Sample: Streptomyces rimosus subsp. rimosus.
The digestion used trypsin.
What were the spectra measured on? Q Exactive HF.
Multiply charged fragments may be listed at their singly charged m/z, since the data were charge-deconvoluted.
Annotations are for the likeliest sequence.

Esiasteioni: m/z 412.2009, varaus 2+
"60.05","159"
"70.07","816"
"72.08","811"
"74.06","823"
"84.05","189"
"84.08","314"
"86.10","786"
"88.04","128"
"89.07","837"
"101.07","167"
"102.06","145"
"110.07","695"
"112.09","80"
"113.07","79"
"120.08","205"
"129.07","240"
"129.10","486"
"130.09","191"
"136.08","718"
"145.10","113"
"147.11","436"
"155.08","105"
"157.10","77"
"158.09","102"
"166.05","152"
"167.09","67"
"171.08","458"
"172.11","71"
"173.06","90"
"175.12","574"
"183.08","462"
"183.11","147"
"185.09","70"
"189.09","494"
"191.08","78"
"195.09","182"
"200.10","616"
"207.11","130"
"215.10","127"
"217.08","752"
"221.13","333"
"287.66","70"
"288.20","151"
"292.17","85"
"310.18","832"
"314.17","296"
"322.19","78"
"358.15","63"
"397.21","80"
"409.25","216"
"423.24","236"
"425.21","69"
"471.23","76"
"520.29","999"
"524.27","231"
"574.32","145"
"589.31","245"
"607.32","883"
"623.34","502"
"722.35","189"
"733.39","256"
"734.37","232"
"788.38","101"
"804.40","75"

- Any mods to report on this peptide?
  No.

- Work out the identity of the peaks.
  y1 +R (175.12), y2 +F (322.19), y3 +T (423.24), y4 +P (520.29), y5 +S (607.32), y6 +D (722.35), b2 +TD (217.08), y1-NH3 (158.09), y5-H2O (589.31), a1 (74.06), a2 (189.09), Imm-S (60.05), Imm-P (70.07), Imm-D (88.04), Imm-R-NH3 (112.09), Imm-F (120.08)

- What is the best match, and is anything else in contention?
  TDSPTFR (prob. 0.99)

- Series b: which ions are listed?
  b2.

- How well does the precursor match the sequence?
  Using the theoretical m/z of 412.2009, one obtains an error of +0.1 ppm.

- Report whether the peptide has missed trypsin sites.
  No site was missed.